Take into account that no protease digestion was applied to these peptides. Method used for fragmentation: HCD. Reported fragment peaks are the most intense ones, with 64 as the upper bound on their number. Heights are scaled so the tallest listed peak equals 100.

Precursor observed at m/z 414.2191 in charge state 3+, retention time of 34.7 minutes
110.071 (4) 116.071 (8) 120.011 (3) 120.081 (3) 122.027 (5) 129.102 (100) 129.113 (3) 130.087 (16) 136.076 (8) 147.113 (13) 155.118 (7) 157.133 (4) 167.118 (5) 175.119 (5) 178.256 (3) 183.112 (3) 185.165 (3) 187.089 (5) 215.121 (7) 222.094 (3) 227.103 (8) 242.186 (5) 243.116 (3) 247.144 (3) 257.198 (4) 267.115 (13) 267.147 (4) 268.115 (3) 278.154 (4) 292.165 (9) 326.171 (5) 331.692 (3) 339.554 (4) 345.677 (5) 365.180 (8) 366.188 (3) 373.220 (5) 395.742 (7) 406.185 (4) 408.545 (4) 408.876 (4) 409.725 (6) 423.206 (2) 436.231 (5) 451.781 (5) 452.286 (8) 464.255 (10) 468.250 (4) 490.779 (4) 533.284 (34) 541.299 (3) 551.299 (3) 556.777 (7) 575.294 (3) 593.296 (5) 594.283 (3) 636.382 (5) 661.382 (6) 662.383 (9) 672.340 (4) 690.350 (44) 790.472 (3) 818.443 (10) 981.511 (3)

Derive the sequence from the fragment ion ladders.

Converting the precursor at m/z 414.2191 (3+) to neutral mass gives 1239.635 Da.

Here is the y series, read from the C-terminus and starting from water plus a proton (19.018):
y1 147.113: +128.095 = K
y2 278.154: +131.041 = M
y3 365.180: +87.026 = S
y4 464.255: +99.075 = V
y5 593.296: +129.041 = E
y6 690.350: +97.054 = P
y7 818.443: +128.093 = K
y8 981.511: +163.068 = Y
The whole peptide (MH+) lies 259.13 above the last y ion, matching a mass that would fit K + M

b-ion ladder, read starting at the N-terminus, from a single proton (1.007):
b? 423.206: +422.199 = a gap, left open
b? 551.299: +128.093 = K

Result: [gap 259.13]YKPEVSMK, incomplete where a mass is shown.

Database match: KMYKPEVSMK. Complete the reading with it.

KM accounts for the 259.13 gap (calc. 259.135).
Total: 1239.636 Da calculated, 1239.635 Da from the precursor.

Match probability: 0.99
Fragment matches:
* 147.113 = y1
* 278.154 = y2
* 365.180 = y3
* 464.255 = y4
* 593.296 = y5
* 690.350 = y6
* 345.677 = y6^2
* 818.443 = y7
* 409.725 = y7^2
* 981.511 = y8
* 556.777 = y9^2
* 423.206 = b3
* 551.299 = b4
* 129.102 = y1-H2O
* 130.087 = y1-NH3
* 672.340 = y6-H2O
* 243.116 = b2-NH3
* 533.284 = b4-H2O
* 267.147 = b4-H2O^2
* 408.545 = prec-NH3^3
* 326.171 = internal PEV
* 136.076 = Y immonium
* 408.876 = prec-NH3^3 M+1